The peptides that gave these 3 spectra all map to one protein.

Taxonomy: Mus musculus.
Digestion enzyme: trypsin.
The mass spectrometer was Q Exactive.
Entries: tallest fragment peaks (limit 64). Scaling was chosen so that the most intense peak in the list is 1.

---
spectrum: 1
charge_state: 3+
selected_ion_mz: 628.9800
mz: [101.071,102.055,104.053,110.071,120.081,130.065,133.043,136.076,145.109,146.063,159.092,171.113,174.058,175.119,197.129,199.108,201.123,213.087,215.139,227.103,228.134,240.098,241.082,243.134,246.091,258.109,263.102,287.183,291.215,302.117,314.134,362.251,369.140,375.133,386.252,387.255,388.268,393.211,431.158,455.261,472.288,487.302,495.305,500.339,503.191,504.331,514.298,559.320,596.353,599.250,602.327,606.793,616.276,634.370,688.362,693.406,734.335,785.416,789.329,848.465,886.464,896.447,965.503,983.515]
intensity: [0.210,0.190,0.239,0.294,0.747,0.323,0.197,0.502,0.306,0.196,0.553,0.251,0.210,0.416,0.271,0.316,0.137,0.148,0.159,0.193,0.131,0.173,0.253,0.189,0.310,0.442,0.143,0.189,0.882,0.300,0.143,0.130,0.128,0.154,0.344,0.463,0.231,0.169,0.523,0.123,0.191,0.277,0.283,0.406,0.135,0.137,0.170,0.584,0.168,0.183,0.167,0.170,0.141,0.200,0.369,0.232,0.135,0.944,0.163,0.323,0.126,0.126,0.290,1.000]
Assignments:
  983.515 y9
  785.416 y7
  559.320 y5
  431.158 b3
  175.119 y1
  688.362 y6
  302.117 b2
  965.503 y9-H2O
  104.053 imm(M)
  174.058 b1
  101.071 imm(Q)
  146.063 a1
  472.288 y4
  102.055 imm(E)
  393.211 y7(2+)
  789.329 b6
  375.133 int EMN
  314.134 int PES
  503.191 int QEMN
  228.134 y4-NH3(2+)
  886.464 y8
  455.261 y4-NH3
Call: [Acetyl]-MQEMNLLPTPESPVTR
Confidence: confident

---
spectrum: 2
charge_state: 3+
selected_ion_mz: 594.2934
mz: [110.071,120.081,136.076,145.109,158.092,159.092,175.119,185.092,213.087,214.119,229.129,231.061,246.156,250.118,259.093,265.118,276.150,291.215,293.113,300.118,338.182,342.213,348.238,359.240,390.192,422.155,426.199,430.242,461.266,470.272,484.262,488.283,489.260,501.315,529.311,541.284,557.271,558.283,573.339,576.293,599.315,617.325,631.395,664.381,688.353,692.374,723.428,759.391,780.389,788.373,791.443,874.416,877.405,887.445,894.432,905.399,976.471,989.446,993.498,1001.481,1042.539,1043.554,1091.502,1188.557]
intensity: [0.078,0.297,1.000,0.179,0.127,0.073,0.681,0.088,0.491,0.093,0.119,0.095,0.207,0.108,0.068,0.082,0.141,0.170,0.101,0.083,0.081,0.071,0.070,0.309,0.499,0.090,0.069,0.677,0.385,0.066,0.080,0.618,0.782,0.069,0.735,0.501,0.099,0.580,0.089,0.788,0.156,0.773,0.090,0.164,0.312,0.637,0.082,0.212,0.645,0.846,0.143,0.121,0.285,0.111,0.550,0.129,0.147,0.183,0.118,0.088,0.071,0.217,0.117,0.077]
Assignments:
  136.076 imm(Y)
  788.373 b6
  576.293 b4
  489.260 b3
  617.325 y5
  175.119 y1
  780.389 y6
  488.283 y4
  558.283 b4-H2O
  894.432 y7
  390.192 b2
  213.087 int PD
  461.266 a3
  359.240 y3
  877.405 y7-NH3
  246.156 y2
  145.109 cleaved tag
  599.315 y5-H2O
  976.471 y8-NH3
  276.150 b1
  158.092 y1-NH3
  229.129 y2-NH3
  993.498 y8
  1091.502 y9-NH3
  887.445 b7
  293.113 int YE
  214.119 int NV
  422.155 int YEE
  1001.481 b8
  185.092 int SP
  300.118 int SPD
  265.118 int YE-CO
  1188.557 y10-NH3
  342.213 y3-NH3
  426.199 int PDVN
  259.093 int EE
  470.272 y4-H2O
Call: [iTRAQ4plex]-MNVSPDVNYEELAR
Confidence: confident

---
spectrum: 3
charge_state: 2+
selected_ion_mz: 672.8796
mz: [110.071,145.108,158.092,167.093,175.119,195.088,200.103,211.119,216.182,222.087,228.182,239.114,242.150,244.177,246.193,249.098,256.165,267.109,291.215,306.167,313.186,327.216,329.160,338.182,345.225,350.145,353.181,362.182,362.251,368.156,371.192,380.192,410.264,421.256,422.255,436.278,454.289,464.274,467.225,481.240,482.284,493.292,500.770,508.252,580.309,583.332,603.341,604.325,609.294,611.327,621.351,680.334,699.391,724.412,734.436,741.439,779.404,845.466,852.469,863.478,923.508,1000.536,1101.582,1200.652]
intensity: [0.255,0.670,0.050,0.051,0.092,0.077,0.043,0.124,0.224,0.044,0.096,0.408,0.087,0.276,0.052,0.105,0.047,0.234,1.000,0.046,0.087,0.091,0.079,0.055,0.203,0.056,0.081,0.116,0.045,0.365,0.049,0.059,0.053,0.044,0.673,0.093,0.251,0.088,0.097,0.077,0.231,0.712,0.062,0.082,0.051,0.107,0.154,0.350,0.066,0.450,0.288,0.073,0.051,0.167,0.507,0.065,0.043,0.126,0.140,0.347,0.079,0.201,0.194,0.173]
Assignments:
  291.215 y1
  493.292 y3
  422.255 y2
  145.108 cleaved tag
  734.436 y5
  611.327 b4
  239.114 int TH
  368.156 int THE
  604.325 y4-NH3
  863.478 y6
  621.351 y4
  244.177 b1
  110.071 imm(H)
  454.289 a3
  267.109 int HE
  482.284 b3
  216.182 a1
  345.225 b2
  1000.536 y7
  1101.582 y8
  724.412 b5
  603.341 y4-H2O
  852.469 b6
  845.466 y6-H2O
  211.119 int TH-CO
  362.182 int HEL-H2O
  583.332 a4
  249.098 int HE-H2O
  327.216 b2-H2O
  464.274 b3-H2O
  242.150 int LQ
  313.186 int LQA
  508.252 int HELQ
  353.181 int ELQ-H2O
  923.508 b7
  481.240 int THEL
  500.770 y7(2+)
  380.192 int HEL
  350.145 int THE-H2O
  371.192 int ELQ
  306.167 b4(2+)
  200.103 int QA
Call: [iTRAQ4plex]-VTHELQAMK[iTRAQ4plex]
Confidence: confident

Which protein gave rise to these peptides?
26S proteasome regulatory subunit 6A (Psmc3, O88685).

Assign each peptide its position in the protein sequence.
MQEMNLLPTPESPVTR (1-16), VTHELQAMK (65-73), MNVSPDVNYEELAR (376-389).

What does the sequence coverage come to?
Residue count: 39 covered of 442 total (9%).